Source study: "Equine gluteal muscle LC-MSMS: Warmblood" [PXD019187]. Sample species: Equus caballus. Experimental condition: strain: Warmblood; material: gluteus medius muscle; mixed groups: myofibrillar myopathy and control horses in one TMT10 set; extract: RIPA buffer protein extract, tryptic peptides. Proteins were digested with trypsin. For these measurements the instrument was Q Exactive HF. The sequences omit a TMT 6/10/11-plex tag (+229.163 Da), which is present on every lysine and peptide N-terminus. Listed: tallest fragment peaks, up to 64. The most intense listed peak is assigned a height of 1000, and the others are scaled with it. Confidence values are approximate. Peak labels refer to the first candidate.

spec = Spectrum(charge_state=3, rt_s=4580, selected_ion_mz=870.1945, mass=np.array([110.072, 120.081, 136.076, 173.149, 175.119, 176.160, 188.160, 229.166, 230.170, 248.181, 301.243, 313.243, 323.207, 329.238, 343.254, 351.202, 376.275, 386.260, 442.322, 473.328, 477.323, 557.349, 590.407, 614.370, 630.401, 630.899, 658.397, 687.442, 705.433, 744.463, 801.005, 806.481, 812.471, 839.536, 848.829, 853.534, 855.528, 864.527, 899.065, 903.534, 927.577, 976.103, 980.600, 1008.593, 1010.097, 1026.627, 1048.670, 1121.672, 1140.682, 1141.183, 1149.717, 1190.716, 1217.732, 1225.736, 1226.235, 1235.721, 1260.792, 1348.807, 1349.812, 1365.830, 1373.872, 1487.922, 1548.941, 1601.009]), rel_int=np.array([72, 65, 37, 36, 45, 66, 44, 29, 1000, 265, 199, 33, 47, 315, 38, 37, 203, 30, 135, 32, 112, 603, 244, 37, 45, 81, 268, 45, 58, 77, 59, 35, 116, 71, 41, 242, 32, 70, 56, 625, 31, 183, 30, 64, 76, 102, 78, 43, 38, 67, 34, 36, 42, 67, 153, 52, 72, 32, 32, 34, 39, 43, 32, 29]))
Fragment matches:
whole tag	230.170
a1	301.243
b1	329.238
int PGPV	351.202
y1	376.275
b2	442.322
y2	477.323
b3	557.349
y3	590.407
a4	630.401
y7 2+	630.899
b4	658.397
y8 2+	687.442
y4	705.433
y9 2+	744.463
y10 2+	801.005
y5	806.481
b6	812.471
b12 2+	853.534
precursor-NH3 3+	864.527
y12 2+	899.065
y6	903.534
y13 2+	927.577
y14 2+	976.103
a8	980.600
b8	1008.593
b15 2+	1010.097
y15 2+	1026.627
b9	1121.672
y17 2+	1140.682
y17 2+ iso1	1141.183
b10	1235.721
y7	1260.792
b11	1348.807
b11 iso1	1349.812
y8	1373.872
y9	1487.922
y10	1601.009
Sequence: VLDTPGPVLNLKPTDITK [99%]
PTMs: only the fixed ones | Calculated monoisotopic mass: 2607.5820 Da | Precursor mass error: -7.8 ppm | Share of listed intensity explained: 79% | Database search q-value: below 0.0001 | Protein match: Titin (TTN, A0A5F5PKC5) | Residues: 21754-21771 | Taxon: Equus caballus | Observed mass: 2607.562 Da | Order not shown by the fragments: P7-V8